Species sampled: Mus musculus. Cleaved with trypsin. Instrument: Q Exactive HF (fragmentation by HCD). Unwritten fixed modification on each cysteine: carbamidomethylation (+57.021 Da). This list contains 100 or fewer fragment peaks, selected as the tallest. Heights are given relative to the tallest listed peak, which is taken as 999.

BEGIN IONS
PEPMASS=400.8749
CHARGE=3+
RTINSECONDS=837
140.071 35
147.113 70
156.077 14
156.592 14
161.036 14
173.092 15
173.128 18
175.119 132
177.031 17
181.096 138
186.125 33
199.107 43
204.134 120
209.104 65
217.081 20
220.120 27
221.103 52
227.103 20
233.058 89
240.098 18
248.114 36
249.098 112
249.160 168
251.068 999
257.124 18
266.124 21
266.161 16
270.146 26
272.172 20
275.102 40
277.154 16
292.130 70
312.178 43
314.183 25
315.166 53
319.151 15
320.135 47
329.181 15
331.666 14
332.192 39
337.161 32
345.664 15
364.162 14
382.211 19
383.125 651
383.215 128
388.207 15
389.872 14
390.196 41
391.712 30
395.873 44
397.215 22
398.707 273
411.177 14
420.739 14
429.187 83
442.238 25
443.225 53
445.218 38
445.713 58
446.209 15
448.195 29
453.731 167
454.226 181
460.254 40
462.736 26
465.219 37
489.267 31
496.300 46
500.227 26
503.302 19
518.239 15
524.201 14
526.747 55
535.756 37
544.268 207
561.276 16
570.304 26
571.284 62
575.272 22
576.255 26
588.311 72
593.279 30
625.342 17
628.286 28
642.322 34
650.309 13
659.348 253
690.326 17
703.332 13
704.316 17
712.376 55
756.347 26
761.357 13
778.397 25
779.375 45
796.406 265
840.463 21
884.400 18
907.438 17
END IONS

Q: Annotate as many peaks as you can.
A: 147.113 = y1+; 186.125 = y2-H2O+; 204.134 = y2+; 249.160 = a2+; 277.154 = b2+; 314.183 = y3-H2O+; 315.166 = y3-NH3+; 332.192 = y3+; 337.161 = int QHA; 390.196 = y7-NH3++; 398.707 = y7++; 429.187 = int YQH; 442.238 = y4-H2O+; 443.225 = y4-NH3+; 454.226 = y8-NH3++; 460.254 = y4+; 462.736 = y8++; 465.219 = int QHAQ; 500.227 = int YQHA; 535.756 = y9-NH3++; 544.268 = y9++; 571.284 = y5-NH3+; 588.311 = y5+; 642.322 = y6-NH3+; 659.348 = y6+; 779.375 = y7-NH3+; 796.406 = y7+; 907.438 = y8-NH3+

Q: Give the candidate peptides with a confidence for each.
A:
1) LYQHAQQQGK	confident

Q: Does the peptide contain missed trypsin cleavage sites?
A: There are none.

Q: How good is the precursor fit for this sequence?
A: Referenced to the computed m/z of 400.8755, the error is -1.5 ppm.

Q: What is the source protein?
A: Latent-transforming growth factor beta-binding protein 1 (Ltbp1, Q8CG19), residues 434 to 443.